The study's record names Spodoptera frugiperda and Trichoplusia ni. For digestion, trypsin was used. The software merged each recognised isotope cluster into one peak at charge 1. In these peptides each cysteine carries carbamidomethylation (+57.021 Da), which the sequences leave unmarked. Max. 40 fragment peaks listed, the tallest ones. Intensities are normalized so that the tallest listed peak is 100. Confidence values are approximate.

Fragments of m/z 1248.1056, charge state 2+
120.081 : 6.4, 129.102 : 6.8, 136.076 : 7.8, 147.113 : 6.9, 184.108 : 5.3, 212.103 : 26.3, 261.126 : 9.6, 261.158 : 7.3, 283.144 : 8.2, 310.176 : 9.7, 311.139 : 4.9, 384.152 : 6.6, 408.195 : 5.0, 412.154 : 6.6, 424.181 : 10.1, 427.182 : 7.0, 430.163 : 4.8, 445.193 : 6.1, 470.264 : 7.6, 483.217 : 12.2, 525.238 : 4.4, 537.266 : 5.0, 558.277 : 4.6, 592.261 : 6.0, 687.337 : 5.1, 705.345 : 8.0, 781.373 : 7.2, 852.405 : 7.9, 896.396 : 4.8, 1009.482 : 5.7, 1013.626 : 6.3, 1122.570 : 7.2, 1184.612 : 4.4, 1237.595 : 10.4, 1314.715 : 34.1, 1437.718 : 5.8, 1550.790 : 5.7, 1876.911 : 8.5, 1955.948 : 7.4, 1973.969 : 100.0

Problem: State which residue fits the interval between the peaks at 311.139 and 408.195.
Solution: The difference is 97.056, which corresponds to proline (P), residue mass 97.053.

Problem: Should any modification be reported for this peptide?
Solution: No.

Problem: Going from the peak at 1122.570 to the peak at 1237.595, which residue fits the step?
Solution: It works out to 115.025, which fits aspartate (D) (residue mass 115.027).

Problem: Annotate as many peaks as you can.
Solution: 147.113 (y1 +K); 310.176 (y2 +Y); 781.373 (y6); 896.396 (y7 +D); 1009.482 (y8 +L); 1122.570 (y9 +L); 1237.595 (y10 +D); 1437.718 (y12 +SI); 1550.790 (y13 +L); 1876.911 (y16 +PND); 1973.969 (y17 +P); 311.139 (b2 +YF); 408.195 (b3 +P); 129.102 (y1-H2O); 1955.948 (y17-H2O); 283.144 (a2); 184.108 (PN-CO internal); 212.103 (PN internal); 424.181 (PPND internal); 537.266 (PPNDL internal); 120.081 (imm. F); 136.076 (imm. Y)

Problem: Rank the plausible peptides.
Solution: YFPNPPNDLSIDLLDNDELYK
P(correct): 0.99
Competing matches: nothing close

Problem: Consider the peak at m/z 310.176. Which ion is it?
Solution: The annotation at m/z 310.176 is y2, which stands for the last 2 residues (YK), charge 1+.

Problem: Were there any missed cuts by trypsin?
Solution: None.

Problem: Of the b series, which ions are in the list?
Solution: b2 and b3.

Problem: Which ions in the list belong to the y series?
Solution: y1, y2, y6, y7, y8, y9, y10, y12, y13, y16 and y17.